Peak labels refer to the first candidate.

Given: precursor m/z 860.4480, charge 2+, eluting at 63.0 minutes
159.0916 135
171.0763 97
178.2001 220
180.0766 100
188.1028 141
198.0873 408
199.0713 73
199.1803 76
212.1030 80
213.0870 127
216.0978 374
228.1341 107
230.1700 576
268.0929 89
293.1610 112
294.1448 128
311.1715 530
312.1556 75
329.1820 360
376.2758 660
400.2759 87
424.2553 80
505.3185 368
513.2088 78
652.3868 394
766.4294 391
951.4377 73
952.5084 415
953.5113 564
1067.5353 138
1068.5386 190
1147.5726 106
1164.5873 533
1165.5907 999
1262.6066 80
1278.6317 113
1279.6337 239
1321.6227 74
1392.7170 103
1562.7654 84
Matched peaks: 376.2758 (y1), 230.1700 (tag ion), 1164.5873 (y7), 311.1715 (b3-H2O), 952.5084 (y5), 198.0873 (b2-H2O), 652.3868 (y3), 766.4294 (y4), 216.0978 (b2), 505.3185 (y2), 329.1820 (b3), 188.1028 (a2), 1067.5353 (y6), 159.0916 (imm. W), 213.0870 (internal-PD), 1278.6317 (y8), 228.1341 (internal-IN), 1147.5726 (y7-NH3), 424.2553 (b4-H2O), 212.1030 (internal-NP), 513.2088 (internal-NPDW), 312.1556 (b3-NH3), 199.0713 (b2-NH3)
Best match: QSIINPDWNFEK(+229.16) 99%
Precursor mass error: -0.9 ppm | Matched intensity: 65% | Cleavages seen: 10 of 11 | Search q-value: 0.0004 | From protein: Vesicle-fusing ATPase (Nsf, P46460) | Position in protein: 206-217 | Species: Mus musculus | Precursor neutral mass: 1718.881 Da | Residues whose order the peaks leave open: Q1-S2

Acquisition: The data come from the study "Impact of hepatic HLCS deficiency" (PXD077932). The analysed material came from Mus musculus. Experimental condition: run type: fraction series; material: liver; genotype: Hlcs floxed; time: 24 h fasted; tmt mix: eGFP-injected control and iCre-injected Hlcs liver knockout; fraction: 13. Proteins were cut into peptides with trypsin. The mass spectrometer used was Orbitrap Fusion Lumos, with HCD as the fragmentation method.